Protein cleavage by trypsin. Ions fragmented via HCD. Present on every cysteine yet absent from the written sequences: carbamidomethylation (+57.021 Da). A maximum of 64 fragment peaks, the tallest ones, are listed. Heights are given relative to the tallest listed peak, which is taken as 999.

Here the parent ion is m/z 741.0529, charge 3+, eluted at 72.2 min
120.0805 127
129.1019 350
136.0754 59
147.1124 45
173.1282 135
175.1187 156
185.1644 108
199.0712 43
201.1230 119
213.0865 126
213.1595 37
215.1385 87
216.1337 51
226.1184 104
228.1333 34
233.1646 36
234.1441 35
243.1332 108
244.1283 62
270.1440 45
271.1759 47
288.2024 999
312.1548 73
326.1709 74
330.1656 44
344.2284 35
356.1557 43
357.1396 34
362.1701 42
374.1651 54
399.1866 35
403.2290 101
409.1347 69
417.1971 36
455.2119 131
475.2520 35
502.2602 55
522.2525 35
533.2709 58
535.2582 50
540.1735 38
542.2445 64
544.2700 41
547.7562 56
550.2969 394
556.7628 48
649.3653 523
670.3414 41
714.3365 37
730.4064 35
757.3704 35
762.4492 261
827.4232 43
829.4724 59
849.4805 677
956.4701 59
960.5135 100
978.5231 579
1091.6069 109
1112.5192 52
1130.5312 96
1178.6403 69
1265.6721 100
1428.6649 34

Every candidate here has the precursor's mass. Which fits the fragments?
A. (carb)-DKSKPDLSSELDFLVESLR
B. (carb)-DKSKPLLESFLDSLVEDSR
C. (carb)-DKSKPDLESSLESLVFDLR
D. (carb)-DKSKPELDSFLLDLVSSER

C
How many b and y ions match? 9 for A, 3 for B, 18 for C and 7 for D.

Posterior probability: 0.99
Ion assignments:
- y1, 175.1187
- y2, 288.2024
- y3, 403.2290
- y4, 550.2969
- y5, 649.3653
- y6, 762.4492
- y7, 849.4805
- y8, 978.5231
- y9, 1091.6069
- y10, 1178.6403
- y11, 1265.6721
- b3, 374.1651
- b4, 502.2602
- b6, 714.3365
- b7, 827.4232
- b8, 956.4701
- b9^2, 522.2525
- b10, 1130.5312
- y2-NH3, 271.1759
- y4-NH3, 533.2709
- y8-H2O, 960.5135
- b3-H2O, 356.1557
- b3-NH3, 357.1396
- b10-H2O, 1112.5192
- b10-H2O^2, 556.7628
- int(SL-CO), 173.1282
- int(LV-CO), 185.1644
- int(SL), 201.1230
- int(PD), 213.0865
- int(LV), 213.1595
- int(LE-CO), 215.1385
- int(KS), 216.1337
- int(LE), 243.1332
- int(LES-H2O), 312.1548
- int(PDL), 326.1709
- int(LES), 330.1656
- int(KSK), 344.2284
- int(VFD), 362.1701
- int(LESS), 417.1971
- int(PDLE), 455.2119
- int(LVFD), 475.2520
- int(PDLES), 542.2445
- imm F, 120.0805